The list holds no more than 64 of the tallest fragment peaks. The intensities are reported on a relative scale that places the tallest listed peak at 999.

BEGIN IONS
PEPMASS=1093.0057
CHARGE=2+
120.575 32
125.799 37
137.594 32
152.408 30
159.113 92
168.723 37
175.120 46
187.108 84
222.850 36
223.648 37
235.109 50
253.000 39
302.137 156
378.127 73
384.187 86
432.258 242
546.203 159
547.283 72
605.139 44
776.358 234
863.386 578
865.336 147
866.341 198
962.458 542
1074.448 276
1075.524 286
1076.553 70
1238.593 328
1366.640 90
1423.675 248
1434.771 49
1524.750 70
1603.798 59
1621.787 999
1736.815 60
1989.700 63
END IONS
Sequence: SVDFDPTGQYIVSGGDDGTVR - almost certain, 99%
Modified residues: none
Monoisotopic mass: 2183.9971 Da
Explained intensity: 75%
Neutral mass: 2183.997 Da
Order taken from the database: S1-V2, G14-D16, G18-V20
Marked peaks: a(2)+ 159.113; y(1)+ 175.120; b(2)+ 187.108; b(3)+ 302.137; internal PTGQ 384.187; y(4)+ 432.258; y(5)+ 547.283; y(8)+ 776.358; y(9)+ 863.386; y(10)+ 962.458; y(11)+ 1075.524; y(12)+ 1238.593; y(13)+ 1366.640; y(14)+ 1423.675; y(15)+ 1524.750; y(16)-H2O+ 1603.798; y(16)+ 1621.787; y(17)+ 1736.815

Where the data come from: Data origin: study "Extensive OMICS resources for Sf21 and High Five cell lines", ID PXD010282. Species listed for the study: Spodoptera frugiperda and Trichoplusia ni. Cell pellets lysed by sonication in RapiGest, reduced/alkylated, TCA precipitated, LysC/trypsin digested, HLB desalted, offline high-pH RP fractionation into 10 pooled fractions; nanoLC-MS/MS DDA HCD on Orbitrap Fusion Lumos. Conditions of this sample: strain: High Five; material: cells; extract: tryptic peptides, high pH reversed-phase prefractionated; method: MaxQuant Andromeda peak list, HCD FTMS. Digestion protease: trypsin. Peaks come from MaxQuant's processed lists, in which most multiply charged fragments are given as 1+.